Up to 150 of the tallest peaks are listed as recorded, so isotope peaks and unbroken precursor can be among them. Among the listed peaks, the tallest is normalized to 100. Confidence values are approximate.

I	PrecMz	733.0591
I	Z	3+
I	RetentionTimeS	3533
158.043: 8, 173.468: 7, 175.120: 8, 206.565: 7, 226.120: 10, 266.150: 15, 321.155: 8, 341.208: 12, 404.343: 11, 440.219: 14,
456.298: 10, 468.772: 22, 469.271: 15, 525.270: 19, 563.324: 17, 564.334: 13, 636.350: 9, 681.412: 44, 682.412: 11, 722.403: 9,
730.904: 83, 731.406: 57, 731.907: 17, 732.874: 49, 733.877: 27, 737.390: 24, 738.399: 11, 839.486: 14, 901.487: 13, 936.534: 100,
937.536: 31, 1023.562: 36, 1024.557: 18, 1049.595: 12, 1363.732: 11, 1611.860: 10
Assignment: SSPPAPSLPPGSVSPGTPQALPR 0.90
Modifications: none; Molecular formula: C97H157N27O31; Calculated monoisotopic mass: 2196.1539 Da; Matched intensity: 77%; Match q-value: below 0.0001; Protein match: SH3 domain-binding protein 1 (Sh3bp1, P55194); Residues: 576-598; Species: Mus musculus; Precursor neutral mass: 2196.155 Da; Order taken from the database: S1-A5, P6-L8, P10-V13, G16-T17, P18-Q19, A20-P22
Marked peaks:
175.120: y1+
226.120: internal-PQ
266.150: internal-PPA
341.208: y6++
440.219: b5+
456.298: y4+
468.772: y9++
469.271: y9++ 13C
525.270: internal-PPGSVS
563.324: internal-PPAPSL
681.412: y6+
682.412: y6+ 13C
730.904: y15++
731.406: y15++ 13C
731.907: y15++ 13C2
737.390: b8+
738.399: b8+ 13C
839.486: y8+
936.534: y9+
937.536: y9+ 13C
1023.562: y10+
1024.557: y10+ 13C
1363.732: y14+

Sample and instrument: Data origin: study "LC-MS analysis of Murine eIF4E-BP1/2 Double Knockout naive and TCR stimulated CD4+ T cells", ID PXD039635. The sample is from Mus musculus. The sample: material: CD4+ T cells. The proteins had been digested by trypsin. The data come from Orbitrap Fusion.